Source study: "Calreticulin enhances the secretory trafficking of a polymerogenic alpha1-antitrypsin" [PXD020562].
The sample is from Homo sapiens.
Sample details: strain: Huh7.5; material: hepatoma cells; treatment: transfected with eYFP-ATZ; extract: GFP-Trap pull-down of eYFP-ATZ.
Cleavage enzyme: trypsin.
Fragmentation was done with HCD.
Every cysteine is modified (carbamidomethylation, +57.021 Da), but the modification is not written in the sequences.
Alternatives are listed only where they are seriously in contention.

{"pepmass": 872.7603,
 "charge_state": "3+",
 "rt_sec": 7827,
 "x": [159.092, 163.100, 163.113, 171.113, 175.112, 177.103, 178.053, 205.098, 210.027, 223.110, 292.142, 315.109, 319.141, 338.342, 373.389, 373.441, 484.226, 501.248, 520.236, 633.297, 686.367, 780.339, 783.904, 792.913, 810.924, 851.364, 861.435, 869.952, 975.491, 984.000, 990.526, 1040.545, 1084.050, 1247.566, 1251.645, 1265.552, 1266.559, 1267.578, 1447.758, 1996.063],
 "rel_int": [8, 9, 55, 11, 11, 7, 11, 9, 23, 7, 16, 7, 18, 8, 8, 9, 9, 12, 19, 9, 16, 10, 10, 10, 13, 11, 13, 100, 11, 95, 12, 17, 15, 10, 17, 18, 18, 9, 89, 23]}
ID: GFNMSIPMPGHPVNFSSVTLEQAR [0.90]
PTMs: none
Chemical formula: C115H178N32O34S2
Precursor error: -1.3 ppm
Backbone bonds with an ion: 10 of 23
Precursor neutral mass: 2615.259 Da
Order taken from the database: G1-F2, P7-M8, P9-G10, P12-V13, N14-F15, S16-R24
Peak assignments: 990.526 [y9]; 1251.645 [y11]; 1447.758 [y13]; 792.913 [y14²⁺]; 869.952 [y16²⁺]; 984.000 [y18²⁺]; 1040.545 [y19²⁺]; 1084.050 [y20²⁺]; 205.098 [b2]; 319.141 [b3]; 783.904 [y14-H2O²⁺]; 861.435 [y16-NH3²⁺]; 975.491 [y18-NH3²⁺]; 177.103 [a2]; 292.142 [int PGH]; 520.236 [int PMPGH]